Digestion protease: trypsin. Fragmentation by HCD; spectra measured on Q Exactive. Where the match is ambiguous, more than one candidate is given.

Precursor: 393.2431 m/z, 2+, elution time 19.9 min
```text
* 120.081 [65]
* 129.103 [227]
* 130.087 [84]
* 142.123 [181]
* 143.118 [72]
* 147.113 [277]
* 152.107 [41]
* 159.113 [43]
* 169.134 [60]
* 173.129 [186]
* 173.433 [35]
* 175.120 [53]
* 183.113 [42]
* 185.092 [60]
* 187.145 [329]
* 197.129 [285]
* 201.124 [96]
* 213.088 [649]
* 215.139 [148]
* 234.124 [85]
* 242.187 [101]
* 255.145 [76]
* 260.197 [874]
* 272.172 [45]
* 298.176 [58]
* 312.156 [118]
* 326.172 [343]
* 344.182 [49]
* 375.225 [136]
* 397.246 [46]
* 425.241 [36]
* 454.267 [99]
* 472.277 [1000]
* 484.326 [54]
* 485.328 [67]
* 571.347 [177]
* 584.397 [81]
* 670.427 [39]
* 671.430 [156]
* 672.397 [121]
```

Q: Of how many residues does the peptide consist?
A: Residue count: 7.

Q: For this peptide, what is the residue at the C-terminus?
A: K = lysine.

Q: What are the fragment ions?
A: {"y1-H2O": 129.103, "y1-NH3": 130.087, "y1": 147.113, "TV-CO internal": 173.129, "TV-H2O internal": 183.113, "PD-CO internal": 185.092, "a2": 187.145, "b2-H2O": 197.129, "TV internal": 201.124, "PD internal": 213.088, "b2": 215.139, "y2-H2O": 242.187, "y2": 260.197, "TVP internal": 298.176, "VPD internal": 312.156, "PDL internal": 326.172, "y3": 375.225, "VPDL internal": 425.241, "y4-H2O": 454.267, "y4": 472.277, "y5": 571.347, "y6": 672.397}

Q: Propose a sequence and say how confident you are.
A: ITVPDLK [confident, 99%]

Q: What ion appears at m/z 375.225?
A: m/z 375.225 represents y3, namely the last 3 residues (DLK), charge 1+.